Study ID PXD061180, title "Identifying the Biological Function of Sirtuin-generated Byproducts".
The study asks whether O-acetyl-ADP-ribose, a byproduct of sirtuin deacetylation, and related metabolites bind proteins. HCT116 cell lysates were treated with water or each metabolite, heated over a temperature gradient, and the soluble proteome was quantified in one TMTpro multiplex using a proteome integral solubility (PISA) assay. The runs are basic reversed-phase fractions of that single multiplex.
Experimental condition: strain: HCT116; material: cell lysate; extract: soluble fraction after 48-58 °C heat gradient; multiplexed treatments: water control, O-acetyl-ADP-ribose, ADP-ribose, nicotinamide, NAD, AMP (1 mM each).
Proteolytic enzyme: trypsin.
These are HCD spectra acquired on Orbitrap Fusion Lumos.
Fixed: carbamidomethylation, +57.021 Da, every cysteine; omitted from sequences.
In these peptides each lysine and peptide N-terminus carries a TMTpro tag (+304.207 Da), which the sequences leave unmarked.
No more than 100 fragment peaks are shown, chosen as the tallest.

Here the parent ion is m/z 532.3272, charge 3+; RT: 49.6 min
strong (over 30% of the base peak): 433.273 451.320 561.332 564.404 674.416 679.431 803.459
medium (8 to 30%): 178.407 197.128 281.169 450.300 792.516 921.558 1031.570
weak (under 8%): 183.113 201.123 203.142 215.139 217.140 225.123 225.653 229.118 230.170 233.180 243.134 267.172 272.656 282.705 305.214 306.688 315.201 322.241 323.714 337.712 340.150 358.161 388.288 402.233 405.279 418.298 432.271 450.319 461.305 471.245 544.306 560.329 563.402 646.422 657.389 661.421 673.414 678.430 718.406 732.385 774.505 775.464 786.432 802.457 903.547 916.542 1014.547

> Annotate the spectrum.
451.320: y1+ +K
564.404: y2+ +L
282.705: y2++
679.431: y3+ +D
792.516: y4+ +L
921.558: y5+ +E
433.273: b1+ +Q
561.332: b2+ +Q
674.416: b3+ +I
803.459: b4+ +E
916.542: b5+ +L
1031.570: b6+ +D
661.421: y3-H2O+
774.505: y4-H2O+
903.547: y5-H2O+
544.306: b2-NH3+
657.389: b3-NH3+
786.432: b4-NH3+
1014.547: b6-NH3+
405.279: a1+
646.422: a3+
775.464: a4+
201.123: internal LD-CO
215.139: internal IE-CO
225.123: internal IE-H2O
229.118: internal LD
243.134: internal IE
340.150: internal ELD-H2O
358.161: internal ELD
471.245: internal IELD
305.214: intact tag

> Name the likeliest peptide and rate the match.
QQIELDLK, secure

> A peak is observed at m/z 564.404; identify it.
Peak at m/z 564.404, assigned y2+: the last 2 residues (LK), charge 1+.

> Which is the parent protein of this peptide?
Eukaryotic initiation factor 4A-I (EIF4A1, P60842), residues 92 to 99.